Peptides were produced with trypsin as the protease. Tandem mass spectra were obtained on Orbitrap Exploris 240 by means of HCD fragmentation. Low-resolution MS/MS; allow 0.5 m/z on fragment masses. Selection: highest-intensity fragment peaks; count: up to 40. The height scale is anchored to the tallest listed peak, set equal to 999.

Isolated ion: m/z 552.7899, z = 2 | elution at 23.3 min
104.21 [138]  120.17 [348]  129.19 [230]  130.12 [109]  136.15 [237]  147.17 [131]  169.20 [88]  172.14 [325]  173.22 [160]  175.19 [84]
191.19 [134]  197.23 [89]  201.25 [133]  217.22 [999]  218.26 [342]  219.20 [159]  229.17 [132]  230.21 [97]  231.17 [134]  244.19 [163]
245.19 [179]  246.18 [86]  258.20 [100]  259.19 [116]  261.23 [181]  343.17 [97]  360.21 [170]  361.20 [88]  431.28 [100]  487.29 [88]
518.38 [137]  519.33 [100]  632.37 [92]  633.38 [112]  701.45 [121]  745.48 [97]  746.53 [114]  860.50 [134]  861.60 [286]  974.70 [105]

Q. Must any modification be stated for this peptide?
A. Negative.

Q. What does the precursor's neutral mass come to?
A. 1103.565 Da, from (m/z − 1.00728) × 2.

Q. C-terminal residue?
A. That is lysine (K).

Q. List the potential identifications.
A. MLDLNSGLNK (confident, 99%)

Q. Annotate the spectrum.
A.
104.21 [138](?)  120.17 [348](?)  129.19 [230](y1-H2O)  130.12 [109](?)  136.15 [237](?)  147.17 [131](y1)  169.20 [88](?)  172.14 [325](?)  173.22 [160](?)  175.19 [84](?)
191.19 [134](?)  197.23 [89](?)  201.25 [133](?)  217.22 [999](a2)  218.26 [342](?)  219.20 [159](?)  229.17 [132](?)  230.21 [97](?)  231.17 [134](?)  244.19 [163](y2-NH3)
245.19 [179](b2)  246.18 [86](?)  258.20 [100](?)  259.19 [116](?)  261.23 [181](y2)  343.17 [97](?)  360.21 [170](b3)  361.20 [88](?)  431.28 [100](y4)  487.29 [88](y9^2)
518.38 [137](y5)  519.33 [100](?)  632.37 [92](y6)  633.38 [112](?)  701.45 [121](?)  745.48 [97](y7)  746.53 [114](?)  860.50 [134](y8)  861.60 [286](?)  974.70 [105](?)

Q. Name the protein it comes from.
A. Hexamerin 70a (Hex70a, A0A8U0WQF3), residues 547 to 556.